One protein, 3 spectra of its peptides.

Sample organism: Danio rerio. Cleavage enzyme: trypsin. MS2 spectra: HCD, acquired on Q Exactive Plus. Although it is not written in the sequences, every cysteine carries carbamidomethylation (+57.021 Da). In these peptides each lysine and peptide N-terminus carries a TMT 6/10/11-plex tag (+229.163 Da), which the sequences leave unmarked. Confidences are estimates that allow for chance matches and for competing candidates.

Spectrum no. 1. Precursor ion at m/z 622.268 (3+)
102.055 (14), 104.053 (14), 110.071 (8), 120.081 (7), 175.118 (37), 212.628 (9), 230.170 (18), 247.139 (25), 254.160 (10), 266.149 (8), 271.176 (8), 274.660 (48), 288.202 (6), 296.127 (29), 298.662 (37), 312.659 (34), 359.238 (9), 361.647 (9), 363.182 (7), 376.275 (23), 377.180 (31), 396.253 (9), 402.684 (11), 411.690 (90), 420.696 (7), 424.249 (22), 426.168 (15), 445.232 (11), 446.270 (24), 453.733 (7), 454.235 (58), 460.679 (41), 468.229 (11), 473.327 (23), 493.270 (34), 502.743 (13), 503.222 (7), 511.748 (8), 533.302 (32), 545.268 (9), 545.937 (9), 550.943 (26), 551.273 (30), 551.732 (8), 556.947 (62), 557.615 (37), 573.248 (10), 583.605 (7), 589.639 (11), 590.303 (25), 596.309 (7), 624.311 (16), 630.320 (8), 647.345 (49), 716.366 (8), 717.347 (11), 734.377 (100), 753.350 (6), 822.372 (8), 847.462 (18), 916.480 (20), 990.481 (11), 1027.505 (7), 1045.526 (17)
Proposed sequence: GHS(ph)MES(ph)LSNSSALR
Match probability: 99%
Peak identities: y1 +R (175.12) | y2 +L (288.20) | y3 +A (359.24) | y4 +S (446.27) | y5 +S (533.30) | y6 +N (647.35) | y7 +S (734.38) | y8 +L (847.46) | b2 +GH (424.25) | b2 2+ (212.63) | b3 2+ +S(ph) (296.13) | b4 2+ +M (361.65) | b5 2+ +E (426.17) | y2-NH3 (271.18) | y6-NH3 (630.32) | y7-H2O (716.37) | y7-NH3 (717.35) | y9-H3PO4 (916.48) | y10-H3PO4 (1045.53) | b3-H3PO4 (493.27) | b3-H3PO4 2+ (247.14) | b4-H3PO4 (624.31) | b4-H3PO4 2+ (312.66) | b5-H3PO4 (753.35) | b5-H3PO4 2+ (377.18) | b6-H3PO4 2+ (460.68) | a2 (396.25) | imm E (102.06) | imm M (104.05) | imm H (110.07) | cleaved tag (230.17)

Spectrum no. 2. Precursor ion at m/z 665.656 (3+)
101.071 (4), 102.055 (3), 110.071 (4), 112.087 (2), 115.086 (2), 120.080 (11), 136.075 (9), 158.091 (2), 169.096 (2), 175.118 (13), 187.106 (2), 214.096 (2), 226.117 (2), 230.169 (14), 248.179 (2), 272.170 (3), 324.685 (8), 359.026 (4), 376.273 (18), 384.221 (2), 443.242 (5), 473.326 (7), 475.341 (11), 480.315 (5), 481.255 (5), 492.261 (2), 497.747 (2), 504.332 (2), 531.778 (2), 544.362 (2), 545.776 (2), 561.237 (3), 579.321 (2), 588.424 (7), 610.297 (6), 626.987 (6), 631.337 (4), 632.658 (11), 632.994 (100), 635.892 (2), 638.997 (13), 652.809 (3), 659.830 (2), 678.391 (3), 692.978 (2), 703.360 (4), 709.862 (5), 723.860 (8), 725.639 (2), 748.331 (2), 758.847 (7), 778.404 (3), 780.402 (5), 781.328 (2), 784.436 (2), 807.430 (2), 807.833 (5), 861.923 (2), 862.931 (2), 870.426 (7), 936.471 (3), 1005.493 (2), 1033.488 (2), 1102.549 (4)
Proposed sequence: FDRFPS(ph)EEVQLYR
Match probability: 99%
Peak identities: y1 +R (175.12) | y4 +QLY (579.32) | y5 +V (678.39) | y6 +E (807.43) | y7 +E (936.47) | b2 +FD (492.26) | b3 2+ +R (324.69) | y1-NH3 (158.09) | y8-H3PO4 (1005.49) | y9-H3PO4 (1102.55) | y11-H3PO4 2+ (703.36) | b3-NH3 (631.34) | b4-NH3 (778.40) | b6-H3PO4 2+ (481.26) | b7-H3PO4 2+ (545.78) | b8-H3PO4 2+ (610.30) | b9-H3PO4 2+ (659.83) | b10-H3PO4 2+ (723.86) | b11-H3PO4 2+ (780.40) | parent-H3PO4 3+ (632.99) | imm Q (101.07) | imm E (102.06) | imm R-NH3 (112.09) | imm F (120.08) | imm Y (136.08) | cleaved tag (230.17)

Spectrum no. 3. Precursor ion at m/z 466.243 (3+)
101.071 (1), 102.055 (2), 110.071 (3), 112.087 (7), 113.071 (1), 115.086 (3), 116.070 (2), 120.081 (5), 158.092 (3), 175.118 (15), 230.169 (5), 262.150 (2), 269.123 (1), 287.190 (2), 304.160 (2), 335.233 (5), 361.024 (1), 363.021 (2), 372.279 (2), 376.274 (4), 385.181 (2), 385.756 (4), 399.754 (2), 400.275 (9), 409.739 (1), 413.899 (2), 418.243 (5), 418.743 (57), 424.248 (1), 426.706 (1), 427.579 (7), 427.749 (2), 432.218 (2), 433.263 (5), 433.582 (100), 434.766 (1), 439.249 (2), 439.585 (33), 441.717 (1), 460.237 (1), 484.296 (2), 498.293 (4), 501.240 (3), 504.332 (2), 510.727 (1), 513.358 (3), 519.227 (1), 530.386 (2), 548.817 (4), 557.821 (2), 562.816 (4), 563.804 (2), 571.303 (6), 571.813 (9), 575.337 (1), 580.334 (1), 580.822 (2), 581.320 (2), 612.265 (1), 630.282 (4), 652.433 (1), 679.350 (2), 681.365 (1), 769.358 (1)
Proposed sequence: GLLRES(ph)QER
Match probability: 99%
Peak identities: y1 +R (175.12) | y2 +E (304.16) | y3 +Q (432.22) | b1 +G (287.19) | b2 +L (400.28) | b3 +L (513.36) | b4 2+ +R (335.23) | b5 2+ +E (399.75) | y1-NH3 (158.09) | y4-H3PO4 (501.24) | y5-H3PO4 (630.28) | b4-NH3 (652.43) | b7-H3PO4 2+ (498.29) | b8-H3PO4 2+ (562.82) | a2 (372.28) | parent-H3PO4 3+ (433.58) | parent-H2O 3+ (460.24) | imm Q (101.07) | imm E (102.06) | imm R-NH3 (112.09) | cleaved tag (230.17)

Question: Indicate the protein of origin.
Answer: Protein ITPRID2 isoform X1 (itprid2, A0AC58GHL7).

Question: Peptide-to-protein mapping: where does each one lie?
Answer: FDRFPSEEVQLYR (498-510), GLLRESQER (656-664), GHSMESLSNSSALR (1090-1103).

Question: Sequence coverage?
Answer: Coverage = 36/1274 residues = 3%.